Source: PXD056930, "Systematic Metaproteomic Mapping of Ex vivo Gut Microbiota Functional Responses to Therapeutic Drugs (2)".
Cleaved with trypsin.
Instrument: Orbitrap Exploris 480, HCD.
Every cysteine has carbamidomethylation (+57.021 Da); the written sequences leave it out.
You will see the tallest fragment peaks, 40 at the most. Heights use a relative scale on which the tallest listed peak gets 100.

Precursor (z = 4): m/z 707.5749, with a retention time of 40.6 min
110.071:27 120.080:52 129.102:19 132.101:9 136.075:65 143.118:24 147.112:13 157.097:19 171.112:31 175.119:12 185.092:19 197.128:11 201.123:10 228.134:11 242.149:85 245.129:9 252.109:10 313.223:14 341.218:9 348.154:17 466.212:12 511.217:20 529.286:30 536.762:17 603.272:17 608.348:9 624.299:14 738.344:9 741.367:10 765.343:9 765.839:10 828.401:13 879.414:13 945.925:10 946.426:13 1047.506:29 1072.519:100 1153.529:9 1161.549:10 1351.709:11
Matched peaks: y1 = 147.112 | y4 = 466.212 | y5 = 603.272 | y7 = 879.414 | y9 = 1047.506 | y10 = 1161.549 | y13++ = 765.343 | y16++ = 945.925 | b2 = 185.092 | b3 = 348.154 | b4 = 511.217 | b5 = 624.299 | b6 = 738.344 | y1-H2O = 129.102 | a2 = 157.097 | int(VA-CO) = 143.118 | int(VA) = 171.112 | int(IN) = 228.134 | int(HN) = 252.109 | imm(H) = 110.071 | imm(F) = 120.080 | imm(Y) = 136.075 | y13++ isotope = 765.839 | y16++ isotope = 946.426
Peptide candidates:
* SPYYINQADFVACHNPAYIHMGMK, very strong, 99%
Modifications: only the fixed ones
Monoisotopic mass: 2826.2716 Da
Error: -0.4 ppm
Intensity explained: 57%
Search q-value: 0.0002
Neutral mass: 2826.270 Da